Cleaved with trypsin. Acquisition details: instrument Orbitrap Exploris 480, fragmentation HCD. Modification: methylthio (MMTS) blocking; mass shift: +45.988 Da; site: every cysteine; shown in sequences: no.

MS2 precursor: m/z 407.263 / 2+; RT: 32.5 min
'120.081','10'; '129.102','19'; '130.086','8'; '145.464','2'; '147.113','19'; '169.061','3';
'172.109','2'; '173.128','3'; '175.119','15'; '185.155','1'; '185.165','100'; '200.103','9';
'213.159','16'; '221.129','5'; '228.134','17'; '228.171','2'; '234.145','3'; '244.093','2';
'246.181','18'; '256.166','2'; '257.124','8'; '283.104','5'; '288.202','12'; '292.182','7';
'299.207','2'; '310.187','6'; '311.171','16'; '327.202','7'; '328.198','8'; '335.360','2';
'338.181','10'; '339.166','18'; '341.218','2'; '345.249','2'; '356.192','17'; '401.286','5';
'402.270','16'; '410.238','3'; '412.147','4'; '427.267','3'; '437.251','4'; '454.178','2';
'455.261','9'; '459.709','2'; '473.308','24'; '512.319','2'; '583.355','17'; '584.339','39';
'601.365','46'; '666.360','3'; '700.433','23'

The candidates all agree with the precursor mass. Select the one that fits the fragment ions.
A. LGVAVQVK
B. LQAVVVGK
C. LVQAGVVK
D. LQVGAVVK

C fits best. How many b and y ions does each candidate match? 5 for A, 3 for B, 9 for C and 6 for D.

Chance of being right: 99%
Peak labels:
129.102  y(1)-H2O
130.086  y(1)-NH3
147.113  y(1)
172.109  internal QA-CO
185.165  a(2)
200.103  internal QA
213.159  b(2)
228.134  internal VQ
228.171  y(2)-H2O
246.181  y(2)
256.166  internal GVV
257.124  internal QAG
327.202  internal AGVV
341.218  b(3)
345.249  y(3)
356.192  internal VQAG
402.270  y(4)
473.308  y(5)
584.339  y(6)-NH3
601.365  y(6)
700.433  y(7)